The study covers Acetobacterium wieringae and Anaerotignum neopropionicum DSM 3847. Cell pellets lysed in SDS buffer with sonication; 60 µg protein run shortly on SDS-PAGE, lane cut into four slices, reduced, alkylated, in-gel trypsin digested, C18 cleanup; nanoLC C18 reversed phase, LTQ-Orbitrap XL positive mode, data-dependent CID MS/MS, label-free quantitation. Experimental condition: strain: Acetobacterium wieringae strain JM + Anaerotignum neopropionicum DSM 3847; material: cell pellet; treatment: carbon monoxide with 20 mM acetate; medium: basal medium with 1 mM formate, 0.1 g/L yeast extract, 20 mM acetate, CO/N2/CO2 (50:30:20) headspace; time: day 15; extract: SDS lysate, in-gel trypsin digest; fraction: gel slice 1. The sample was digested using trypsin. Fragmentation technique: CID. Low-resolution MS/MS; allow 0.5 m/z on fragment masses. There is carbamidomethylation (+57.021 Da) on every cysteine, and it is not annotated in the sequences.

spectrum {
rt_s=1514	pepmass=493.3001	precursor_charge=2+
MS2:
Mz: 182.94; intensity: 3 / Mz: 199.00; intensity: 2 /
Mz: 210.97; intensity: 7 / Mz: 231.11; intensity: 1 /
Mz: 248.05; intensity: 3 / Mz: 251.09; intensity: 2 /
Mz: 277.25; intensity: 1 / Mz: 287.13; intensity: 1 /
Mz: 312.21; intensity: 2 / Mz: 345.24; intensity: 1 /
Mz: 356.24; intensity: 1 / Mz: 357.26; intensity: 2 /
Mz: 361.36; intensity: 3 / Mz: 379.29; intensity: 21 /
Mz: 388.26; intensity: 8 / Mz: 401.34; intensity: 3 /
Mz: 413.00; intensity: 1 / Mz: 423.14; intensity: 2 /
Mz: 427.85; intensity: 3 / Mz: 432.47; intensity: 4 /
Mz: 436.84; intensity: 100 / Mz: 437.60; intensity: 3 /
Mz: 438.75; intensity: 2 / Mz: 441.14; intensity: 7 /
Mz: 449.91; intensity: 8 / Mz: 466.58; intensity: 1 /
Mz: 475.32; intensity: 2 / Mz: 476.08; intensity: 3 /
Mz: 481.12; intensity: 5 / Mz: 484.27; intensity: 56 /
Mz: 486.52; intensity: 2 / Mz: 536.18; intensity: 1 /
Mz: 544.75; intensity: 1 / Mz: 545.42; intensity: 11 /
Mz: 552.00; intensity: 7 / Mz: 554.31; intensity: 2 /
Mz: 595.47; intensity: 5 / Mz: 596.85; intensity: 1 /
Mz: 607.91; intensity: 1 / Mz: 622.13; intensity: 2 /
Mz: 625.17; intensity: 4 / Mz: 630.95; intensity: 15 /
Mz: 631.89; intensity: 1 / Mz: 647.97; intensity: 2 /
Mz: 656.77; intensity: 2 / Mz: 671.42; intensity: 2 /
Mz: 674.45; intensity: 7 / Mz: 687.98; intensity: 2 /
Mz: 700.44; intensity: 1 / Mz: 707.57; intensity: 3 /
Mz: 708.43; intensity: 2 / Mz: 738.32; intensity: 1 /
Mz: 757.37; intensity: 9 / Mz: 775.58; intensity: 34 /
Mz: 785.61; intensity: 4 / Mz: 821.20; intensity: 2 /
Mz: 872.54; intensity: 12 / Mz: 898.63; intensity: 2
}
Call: LPTEIAITK 99%
PTMs: none
Formula: C45H80N10O14
Calculated monoisotopic mass: 984.5855 Da
Matched intensity: 70%
Bonds covered: 7 of 8
Source protein: Phosphoenolpyruvate hydrolase family protein (ACWI_08350, A0A1F2PK07)
Precursor neutral mass: 984.586 Da
Marked peaks: [(248.05, "y2"), (312.21, "b3"), (361.36, "y3"), (379.29, "y7-H2O^2"), (388.26, "y7^2"), (423.14, "b4-H2O"), (432.47, "y4"), (436.84, "y8^2"), (441.14, "b4"), (484.27, "parent-H2O^2"), (545.42, "y5"), (674.45, "y6"), (757.37, "y7-H2O"), (775.58, "y7"), (872.54, "y8")]